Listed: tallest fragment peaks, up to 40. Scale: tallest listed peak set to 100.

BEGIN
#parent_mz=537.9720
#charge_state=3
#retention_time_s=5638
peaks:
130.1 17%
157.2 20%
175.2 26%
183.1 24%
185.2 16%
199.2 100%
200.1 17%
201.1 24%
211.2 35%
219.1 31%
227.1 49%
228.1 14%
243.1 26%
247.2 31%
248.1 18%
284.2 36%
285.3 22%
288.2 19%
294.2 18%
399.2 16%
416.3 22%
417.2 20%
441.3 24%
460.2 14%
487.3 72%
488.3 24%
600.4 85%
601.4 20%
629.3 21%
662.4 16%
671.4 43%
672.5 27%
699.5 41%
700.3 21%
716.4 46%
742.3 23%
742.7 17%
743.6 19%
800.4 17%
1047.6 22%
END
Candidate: LLEPLFTVAGSSLHK (0.99)
Elemental formula: C75H122N18O21
Theoretical neutral mass: 1610.9032 Da
Intensity explained: 27%
Cleavages seen: 4 of 14
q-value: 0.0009
Protein's organism: Prymnesium parvum
Precursor neutral mass: 1610.894 Da
Order not fixed by the main ion series: P4-V8, A9-L13, H14-K15
Peak identities:
130.1: y(1)-NH3
199.2: a(2)
227.1: b(2)
284.2: y(2)
441.3: y(9)-H2O^2+
629.3: y(12)^2+
699.5: y(7)
700.3: y(7) isotope

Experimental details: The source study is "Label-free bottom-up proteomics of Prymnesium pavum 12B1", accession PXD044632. The analysed material came from Prymnesium parvum. The sample: strain: 12B1; material: lyophilized cell pellet; extract: tryptic peptides (urea/SDS lysate). Protein cleavage by trypsin. For these measurements the instrument was Orbitrap Fusion and fragmentation was done by HCD. Fragment tolerance: 0.5 m/z.